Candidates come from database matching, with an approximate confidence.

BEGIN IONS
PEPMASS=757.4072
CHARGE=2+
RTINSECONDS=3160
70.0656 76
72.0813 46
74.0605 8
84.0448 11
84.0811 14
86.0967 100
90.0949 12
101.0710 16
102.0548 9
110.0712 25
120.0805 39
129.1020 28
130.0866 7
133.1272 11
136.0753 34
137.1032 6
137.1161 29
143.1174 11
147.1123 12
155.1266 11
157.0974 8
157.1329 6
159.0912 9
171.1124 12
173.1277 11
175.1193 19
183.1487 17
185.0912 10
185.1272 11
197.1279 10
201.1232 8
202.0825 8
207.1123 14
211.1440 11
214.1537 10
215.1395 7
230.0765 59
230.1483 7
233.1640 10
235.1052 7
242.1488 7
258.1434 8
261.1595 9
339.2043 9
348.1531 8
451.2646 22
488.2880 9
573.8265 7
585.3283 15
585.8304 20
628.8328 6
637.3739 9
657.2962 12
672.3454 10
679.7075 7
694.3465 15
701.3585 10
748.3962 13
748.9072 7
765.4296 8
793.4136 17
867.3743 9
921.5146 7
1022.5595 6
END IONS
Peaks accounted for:
  72.0813 immonium V
  74.0605 immonium T
  84.0448 immonium Q-NH3
  84.0811 immonium K-NH3
  86.0967 immonium L/I
  101.0710 immonium Q
  120.0805 immonium F
  136.0753 immonium Y
  143.1174 a2
  171.1124 b2
  175.1193 y1
  230.1483 a3
  258.1434 b3
  451.2646 y3
  585.3283 y9^2
  585.8304 y9^2 isotope
  628.8328 y10^2
  672.3454 y11^2
  694.3465 y5
  748.3962 precursor-H2O^2
  793.4136 y6
  921.5146 y7
  1022.5595 y8
Possible peptides:
#1 LGSSFTKVQDYLR - 99%
Molecular formula: C68H108N18O21
Calculated monoisotopic mass: 1512.7936 Da
Intensity explained: 45%
Cleavages seen: 9 of 12
Source protein: UTP--glucose-1-phosphate uridylyltransferase (UGP2, Q16851)
Protein positions: 432-444
Protein's organism: Homo sapiens
Residues whose order the peaks leave open: L1-G2, Q9-D10, Y11-L12

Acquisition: Material from Homo sapiens was analysed. Experimental condition: strain: U2OS; material: cells; method: SILAC labelling, Q Exactive. Proteolytic enzyme: trypsin. Fragmented by HCD.